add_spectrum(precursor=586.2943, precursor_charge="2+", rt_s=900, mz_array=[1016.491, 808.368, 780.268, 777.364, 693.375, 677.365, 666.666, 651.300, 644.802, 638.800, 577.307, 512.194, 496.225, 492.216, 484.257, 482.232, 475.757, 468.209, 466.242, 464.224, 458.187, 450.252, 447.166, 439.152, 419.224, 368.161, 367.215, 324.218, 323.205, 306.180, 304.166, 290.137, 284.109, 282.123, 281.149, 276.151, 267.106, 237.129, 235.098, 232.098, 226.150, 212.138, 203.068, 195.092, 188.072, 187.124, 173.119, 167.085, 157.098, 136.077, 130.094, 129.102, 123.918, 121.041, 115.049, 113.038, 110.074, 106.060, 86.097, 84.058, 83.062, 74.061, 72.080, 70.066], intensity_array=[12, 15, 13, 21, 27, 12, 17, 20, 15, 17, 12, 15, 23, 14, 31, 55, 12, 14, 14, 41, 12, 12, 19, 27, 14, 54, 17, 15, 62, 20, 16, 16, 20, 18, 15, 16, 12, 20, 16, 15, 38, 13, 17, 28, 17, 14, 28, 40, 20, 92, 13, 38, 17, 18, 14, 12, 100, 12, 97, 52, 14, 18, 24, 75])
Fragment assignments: y(2) at 368.161, y(6) at 777.364, b(2) at 195.092, b(3) at 282.123, b(5) at 482.232, b(6)^2 at 290.137, b(9)^2 at 484.257, y(9)-H2O at 1016.491, b(5)-H2O at 464.224, b(6)-H2O^2 at 281.149, b(9)-NH3^2 at 475.757, parent-H2O^2 at 577.307, PK internal at 226.150, PPK internal at 323.205, Imm-P at 70.066, Imm-L/I at 86.097, Imm-H at 110.074, Imm-Y at 136.077
Suggested sequence: HGSISPPKYW
ID confidence: 0.99
Modifications: none
Precursor error: -6.9 ppm
Backbone bonds with an ion: 7 of 9
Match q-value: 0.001
Protein's organism: Apis mellifera
Neutral mass: 1170.574 Da
Specificity: one end was not made by the enzyme
Order not fixed by the main ion series: H1-G2, P7-K8

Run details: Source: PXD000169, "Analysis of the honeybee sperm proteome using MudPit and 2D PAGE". Organism(s): Apis mellifera. The sample: material: sperm; time: adult male, 2-3 weeks after emergence; method: MudPIT, strong cation exchange then C18, Agilent QTOF. The peptides result from digestion with trypsin.